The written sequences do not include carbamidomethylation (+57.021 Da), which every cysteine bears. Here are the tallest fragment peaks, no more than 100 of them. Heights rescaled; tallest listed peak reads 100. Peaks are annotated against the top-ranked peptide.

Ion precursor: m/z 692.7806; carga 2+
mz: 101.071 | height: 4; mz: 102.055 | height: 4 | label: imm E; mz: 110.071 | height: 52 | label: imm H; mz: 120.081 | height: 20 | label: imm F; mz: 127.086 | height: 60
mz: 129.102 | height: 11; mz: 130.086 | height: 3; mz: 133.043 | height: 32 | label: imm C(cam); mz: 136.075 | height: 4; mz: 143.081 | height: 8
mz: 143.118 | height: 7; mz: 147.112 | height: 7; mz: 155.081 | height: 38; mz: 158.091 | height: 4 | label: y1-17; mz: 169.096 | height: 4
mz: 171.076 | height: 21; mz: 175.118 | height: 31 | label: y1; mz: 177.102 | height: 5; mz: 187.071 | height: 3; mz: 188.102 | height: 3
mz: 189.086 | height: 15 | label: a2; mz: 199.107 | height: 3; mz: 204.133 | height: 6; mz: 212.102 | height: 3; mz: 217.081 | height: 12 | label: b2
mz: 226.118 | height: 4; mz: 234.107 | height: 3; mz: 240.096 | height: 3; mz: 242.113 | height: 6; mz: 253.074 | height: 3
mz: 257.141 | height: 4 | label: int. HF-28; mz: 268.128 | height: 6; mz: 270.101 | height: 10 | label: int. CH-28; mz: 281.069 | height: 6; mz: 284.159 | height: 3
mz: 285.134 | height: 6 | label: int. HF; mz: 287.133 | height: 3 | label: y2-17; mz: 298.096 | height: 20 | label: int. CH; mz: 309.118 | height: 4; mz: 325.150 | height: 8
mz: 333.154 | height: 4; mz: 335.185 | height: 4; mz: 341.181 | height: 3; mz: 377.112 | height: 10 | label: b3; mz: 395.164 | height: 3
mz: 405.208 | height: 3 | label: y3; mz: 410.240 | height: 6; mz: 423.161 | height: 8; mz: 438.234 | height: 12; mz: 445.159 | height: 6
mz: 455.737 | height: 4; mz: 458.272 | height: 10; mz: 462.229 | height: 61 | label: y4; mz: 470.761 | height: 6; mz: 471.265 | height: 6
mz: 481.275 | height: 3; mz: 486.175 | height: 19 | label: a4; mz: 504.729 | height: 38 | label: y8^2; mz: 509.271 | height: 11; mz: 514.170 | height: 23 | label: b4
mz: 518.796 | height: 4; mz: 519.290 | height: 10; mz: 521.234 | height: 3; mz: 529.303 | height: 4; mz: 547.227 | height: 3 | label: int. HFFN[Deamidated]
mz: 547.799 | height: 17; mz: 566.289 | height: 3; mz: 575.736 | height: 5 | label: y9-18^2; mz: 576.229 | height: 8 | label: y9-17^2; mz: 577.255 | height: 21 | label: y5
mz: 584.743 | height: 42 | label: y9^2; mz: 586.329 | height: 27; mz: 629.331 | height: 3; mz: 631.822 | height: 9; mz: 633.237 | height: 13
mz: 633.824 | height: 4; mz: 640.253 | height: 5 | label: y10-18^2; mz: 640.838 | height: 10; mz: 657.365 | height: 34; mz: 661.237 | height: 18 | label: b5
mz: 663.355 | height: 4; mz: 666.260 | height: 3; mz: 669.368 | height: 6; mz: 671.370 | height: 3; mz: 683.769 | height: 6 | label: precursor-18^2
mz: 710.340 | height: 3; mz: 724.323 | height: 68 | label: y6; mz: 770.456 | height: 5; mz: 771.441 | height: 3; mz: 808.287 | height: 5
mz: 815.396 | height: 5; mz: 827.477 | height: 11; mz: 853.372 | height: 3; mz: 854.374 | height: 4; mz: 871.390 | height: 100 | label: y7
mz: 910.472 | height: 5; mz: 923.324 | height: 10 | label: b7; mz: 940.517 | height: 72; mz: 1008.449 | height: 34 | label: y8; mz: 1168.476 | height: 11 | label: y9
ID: SECHFFN[Deamidated]GTER
Reliability: 99%
Elemental formula: C58H81N17O21S
Error: -3.4 ppm
Intensity explained: 54%
Cleavages seen: 8 of 10
Order not fixed by the main ion series: S1-E2, T9-E10

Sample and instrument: Species: Homo sapiens. Experimental condition: material: lung tissue; clinical group: lung adenocarcinoma tumor; method: nanoLC-MS/MS, Q Exactive Plus, data-dependent, label-free. Digestion: trypsin. Fragmentation method: HCD.